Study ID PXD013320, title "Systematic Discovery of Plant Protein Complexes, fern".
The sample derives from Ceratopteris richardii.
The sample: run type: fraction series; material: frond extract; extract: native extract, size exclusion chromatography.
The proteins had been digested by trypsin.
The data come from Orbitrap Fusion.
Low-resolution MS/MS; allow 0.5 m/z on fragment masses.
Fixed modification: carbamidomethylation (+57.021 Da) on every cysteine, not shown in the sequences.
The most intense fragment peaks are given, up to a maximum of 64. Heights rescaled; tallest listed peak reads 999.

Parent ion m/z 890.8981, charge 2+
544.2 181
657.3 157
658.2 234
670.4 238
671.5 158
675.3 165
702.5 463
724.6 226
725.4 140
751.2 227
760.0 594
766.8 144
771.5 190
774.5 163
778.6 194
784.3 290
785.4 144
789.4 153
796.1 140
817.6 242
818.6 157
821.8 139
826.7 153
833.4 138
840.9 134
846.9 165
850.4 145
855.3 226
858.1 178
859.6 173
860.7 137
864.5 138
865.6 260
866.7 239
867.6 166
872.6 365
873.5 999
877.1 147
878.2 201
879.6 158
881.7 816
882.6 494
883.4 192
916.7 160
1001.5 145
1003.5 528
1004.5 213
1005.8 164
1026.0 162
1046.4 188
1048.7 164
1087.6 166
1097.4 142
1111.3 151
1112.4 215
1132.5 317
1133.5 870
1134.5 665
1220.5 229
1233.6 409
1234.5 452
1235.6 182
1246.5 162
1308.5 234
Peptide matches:
* FDDGLTESQMLEHMK, probability 0.99
Monoisotopic mass: 1779.7808 Da
Bonds covered: 7 of 14
From protein: Glycine cleavage system P protein (KP509_33G048300, A0A8T2QQG9)
Order not shown by the fragments: F1-D2, G4-L5, S8-M10, E12-K15
Matched peaks: {"parent-H2O++": 881.7, "y13++": 760.0, "y8+": 1003.5, "y12++": 702.5, "y10+": 1233.6, "y9+": 1132.5, "b11-NH3+": 1220.5, "y8+ iso1": 1004.5, "y4+": 544.2, "y5+": 657.3}